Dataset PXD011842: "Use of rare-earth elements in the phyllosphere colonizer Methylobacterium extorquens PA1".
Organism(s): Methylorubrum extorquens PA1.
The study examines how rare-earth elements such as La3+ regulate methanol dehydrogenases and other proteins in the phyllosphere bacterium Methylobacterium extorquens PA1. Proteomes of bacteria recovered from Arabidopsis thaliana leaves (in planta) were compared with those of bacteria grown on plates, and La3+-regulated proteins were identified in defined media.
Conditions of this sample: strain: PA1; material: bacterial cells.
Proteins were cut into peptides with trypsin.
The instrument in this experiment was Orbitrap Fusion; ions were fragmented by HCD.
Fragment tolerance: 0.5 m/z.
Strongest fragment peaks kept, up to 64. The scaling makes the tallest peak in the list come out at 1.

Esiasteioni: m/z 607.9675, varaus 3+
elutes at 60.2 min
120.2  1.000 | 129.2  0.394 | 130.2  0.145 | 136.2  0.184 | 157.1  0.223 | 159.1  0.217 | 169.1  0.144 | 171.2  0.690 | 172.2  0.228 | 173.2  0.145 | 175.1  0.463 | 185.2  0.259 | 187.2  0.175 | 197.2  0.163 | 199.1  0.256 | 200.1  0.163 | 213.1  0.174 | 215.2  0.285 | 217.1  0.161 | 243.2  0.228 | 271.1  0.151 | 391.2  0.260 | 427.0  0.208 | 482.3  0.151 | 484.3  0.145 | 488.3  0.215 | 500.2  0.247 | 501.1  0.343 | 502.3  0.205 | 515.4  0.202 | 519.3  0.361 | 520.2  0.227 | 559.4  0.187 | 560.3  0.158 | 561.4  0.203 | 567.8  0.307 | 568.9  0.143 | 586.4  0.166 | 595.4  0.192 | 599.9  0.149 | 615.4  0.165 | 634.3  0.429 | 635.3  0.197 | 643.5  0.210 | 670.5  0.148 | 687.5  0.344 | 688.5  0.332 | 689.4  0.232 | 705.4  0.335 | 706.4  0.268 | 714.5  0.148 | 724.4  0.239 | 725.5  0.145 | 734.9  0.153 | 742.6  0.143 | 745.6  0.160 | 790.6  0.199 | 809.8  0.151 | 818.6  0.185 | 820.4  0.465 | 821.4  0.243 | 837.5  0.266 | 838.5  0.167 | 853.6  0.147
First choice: ELEKIELFDADQSER
Reliability: very strong
Monoisotopic mass: 1820.8792 Da
Precursor mass error: +0.8 ppm
Bond coverage: 7 of 14
Residues whose order the peaks leave open: E1-L2, E3-F8, S13-E14
Ion assignments: 120.2 = F immonium | 175.1 = y_1 | 215.2 = a_2 | 243.2 = b_2 | 391.2 = y_3 | 482.3 = b_4-18 | 484.3 = y_8^2 or y_12^3 | 519.3 = y_4 | 559.4 = b_9^2 | 634.3 = y_5 | 635.3 = y_5 isotope | 705.4 = y_6 | 714.5 = a_6 | 724.4 = b_6-18 | 790.6 = y_13^2 | 820.4 = y_7 | 821.4 = y_7 isotope | 837.5 = b_7-18 | 838.5 = b_7-18 isotope